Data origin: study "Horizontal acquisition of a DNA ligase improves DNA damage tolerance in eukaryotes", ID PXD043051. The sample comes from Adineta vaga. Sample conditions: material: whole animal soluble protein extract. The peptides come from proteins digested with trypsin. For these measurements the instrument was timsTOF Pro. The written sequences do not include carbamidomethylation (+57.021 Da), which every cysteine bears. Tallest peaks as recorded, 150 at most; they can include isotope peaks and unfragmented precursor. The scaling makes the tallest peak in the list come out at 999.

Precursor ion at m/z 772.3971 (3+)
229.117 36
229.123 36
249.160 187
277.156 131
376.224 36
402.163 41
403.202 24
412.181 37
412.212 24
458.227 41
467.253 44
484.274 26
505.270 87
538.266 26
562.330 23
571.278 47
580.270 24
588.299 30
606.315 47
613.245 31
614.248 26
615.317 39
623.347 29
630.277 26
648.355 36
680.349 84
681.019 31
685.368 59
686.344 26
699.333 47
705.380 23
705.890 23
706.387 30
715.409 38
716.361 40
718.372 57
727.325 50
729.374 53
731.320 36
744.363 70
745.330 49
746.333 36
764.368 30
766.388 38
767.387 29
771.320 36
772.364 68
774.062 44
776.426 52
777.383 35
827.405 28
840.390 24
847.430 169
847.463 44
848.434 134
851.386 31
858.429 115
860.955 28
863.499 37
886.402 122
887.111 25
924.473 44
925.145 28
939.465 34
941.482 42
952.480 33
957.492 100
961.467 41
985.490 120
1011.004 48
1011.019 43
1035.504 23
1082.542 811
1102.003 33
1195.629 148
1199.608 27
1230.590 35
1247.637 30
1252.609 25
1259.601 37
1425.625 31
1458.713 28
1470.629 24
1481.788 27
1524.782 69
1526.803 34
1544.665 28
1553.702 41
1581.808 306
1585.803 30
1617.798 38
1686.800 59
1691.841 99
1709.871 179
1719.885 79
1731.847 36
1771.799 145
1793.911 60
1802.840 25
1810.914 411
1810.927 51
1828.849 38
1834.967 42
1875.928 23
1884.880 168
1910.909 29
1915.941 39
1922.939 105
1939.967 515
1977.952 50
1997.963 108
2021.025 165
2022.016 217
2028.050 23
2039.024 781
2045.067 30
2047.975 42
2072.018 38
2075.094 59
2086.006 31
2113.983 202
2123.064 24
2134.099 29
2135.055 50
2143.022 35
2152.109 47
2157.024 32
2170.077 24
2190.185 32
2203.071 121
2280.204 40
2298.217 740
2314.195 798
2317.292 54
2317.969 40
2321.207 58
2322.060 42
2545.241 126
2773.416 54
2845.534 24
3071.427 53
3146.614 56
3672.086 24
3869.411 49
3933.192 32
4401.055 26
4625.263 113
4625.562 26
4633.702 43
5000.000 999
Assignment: YIVETQGDTLLPHYYALYR (confidence 99%)
Modified residues: none
Precursor error: +2.6 ppm
Share of listed intensity explained: 38%
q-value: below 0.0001
Neutral mass: 2314.169 Da
Stretches of unproven order: T9-L10, H13-Y14, Y15-R19
Explained peaks:
ion	m/z
int VE	229.12
a2	249.16
b2	277.16
b3	376.22
int TQGD	402.16
int VETQ	458.23
b4	505.27
b5-H2O	588.30
b5	606.32
y17+++	680.35
y5	685.37
y11++	705.38
b6-H2O	716.36
precursor-H2O+++	766.39
y7	985.49
y17-H2O++	1011.00
y8	1082.54
y9	1195.63
y12	1524.78
y13	1581.81
y14-H2O	1691.84
y14	1709.87
y15	1810.91
y16-NH3	1922.94
y16	1939.97
y17-H2O	2021.03
y17-H2O isotope	2022.02
y17	2039.02
b18-H2O	2123.06
y18-H2O	2134.10
y18	2152.11